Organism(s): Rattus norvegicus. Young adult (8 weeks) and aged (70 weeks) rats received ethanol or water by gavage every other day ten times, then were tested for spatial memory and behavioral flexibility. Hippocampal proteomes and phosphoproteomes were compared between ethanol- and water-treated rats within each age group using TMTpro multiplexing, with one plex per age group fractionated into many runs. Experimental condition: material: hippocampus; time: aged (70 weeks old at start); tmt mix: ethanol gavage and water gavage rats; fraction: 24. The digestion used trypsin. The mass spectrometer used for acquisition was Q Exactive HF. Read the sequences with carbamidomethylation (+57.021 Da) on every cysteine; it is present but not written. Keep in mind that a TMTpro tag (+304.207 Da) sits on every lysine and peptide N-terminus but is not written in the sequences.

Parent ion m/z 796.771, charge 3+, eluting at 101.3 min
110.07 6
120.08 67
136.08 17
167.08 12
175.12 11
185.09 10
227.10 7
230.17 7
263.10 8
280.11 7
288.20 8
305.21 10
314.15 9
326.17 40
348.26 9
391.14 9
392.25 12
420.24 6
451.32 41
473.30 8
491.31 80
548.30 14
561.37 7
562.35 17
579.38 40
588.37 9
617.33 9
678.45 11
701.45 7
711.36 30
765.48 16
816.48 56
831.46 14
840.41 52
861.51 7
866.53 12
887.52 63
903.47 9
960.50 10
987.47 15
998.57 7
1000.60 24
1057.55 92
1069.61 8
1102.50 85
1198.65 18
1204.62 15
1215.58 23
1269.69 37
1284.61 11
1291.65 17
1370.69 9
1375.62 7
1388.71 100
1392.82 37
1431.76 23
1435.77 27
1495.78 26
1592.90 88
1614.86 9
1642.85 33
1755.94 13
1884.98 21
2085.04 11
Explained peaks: imm(F) 120.08, int(PS-18) 167.08, y(1) 175.12, int(PS) 185.09, int(PE) 227.10, y(2) 288.20, intact tag 305.21, int(PLD) 326.17, b(1) 392.25, b(2)-18 473.30, b(2) 491.31, b(3) 588.37, y(5) 617.33, b(4) 701.45, b(5) 816.48, y(7) 831.46, b(6) 887.52, y(8) 960.50, b(7) 1000.60, y(9) 1057.55, y(10) 1204.62, y(11) 1291.65, y(12)-18 1370.69, y(12) 1388.71
Possible sequences:
1. SVPLDALPSFPETLAEELR: 99%
Modified residues: only the fixed ones | Theoretical neutral mass: 2387.2909 Da | Bonds covered: 15 of 18 | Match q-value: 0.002 | Peptide ends: one end was not made by the enzyme